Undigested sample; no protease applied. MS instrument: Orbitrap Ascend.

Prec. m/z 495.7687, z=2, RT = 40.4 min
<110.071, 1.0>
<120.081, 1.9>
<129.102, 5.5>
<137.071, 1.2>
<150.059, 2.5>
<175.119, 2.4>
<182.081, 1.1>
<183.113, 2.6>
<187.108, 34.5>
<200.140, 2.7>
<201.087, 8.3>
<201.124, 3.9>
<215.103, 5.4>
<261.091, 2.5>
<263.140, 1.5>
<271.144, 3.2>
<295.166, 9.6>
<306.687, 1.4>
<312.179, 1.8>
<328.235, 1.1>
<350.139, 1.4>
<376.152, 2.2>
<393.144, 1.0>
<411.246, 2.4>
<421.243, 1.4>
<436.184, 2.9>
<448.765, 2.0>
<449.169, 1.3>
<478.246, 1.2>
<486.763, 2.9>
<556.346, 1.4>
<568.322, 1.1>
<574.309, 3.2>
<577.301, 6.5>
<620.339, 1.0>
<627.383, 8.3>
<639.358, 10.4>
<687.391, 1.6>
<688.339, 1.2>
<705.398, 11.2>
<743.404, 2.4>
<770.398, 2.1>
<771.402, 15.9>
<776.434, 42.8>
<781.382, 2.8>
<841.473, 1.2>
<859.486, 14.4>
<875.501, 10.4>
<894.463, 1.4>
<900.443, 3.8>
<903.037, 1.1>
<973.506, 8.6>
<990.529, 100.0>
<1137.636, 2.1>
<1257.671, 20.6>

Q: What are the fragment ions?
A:
150.059 y1 +M
577.301 y5
705.398 y6 +K
776.434 y7 +A
875.501 y8 +V
215.103 b2 +DV
841.473 b8
421.243 b8++
261.091 y2-H2O
687.391 y6-H2O
187.108 a2
486.763 precursor-H2O++
990.529 precursor
328.235 int AKK

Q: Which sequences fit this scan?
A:
  DVAKKLGEM	near certain, 99%

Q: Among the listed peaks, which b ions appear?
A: b2 and b8.

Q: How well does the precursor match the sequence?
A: Against the calculated m/z of 495.7681, the error is +1.3 ppm.

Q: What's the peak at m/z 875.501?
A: The signal at m/z 875.501 is annotated y8: the last 8 residues (VAKKLGEM), charge 1+.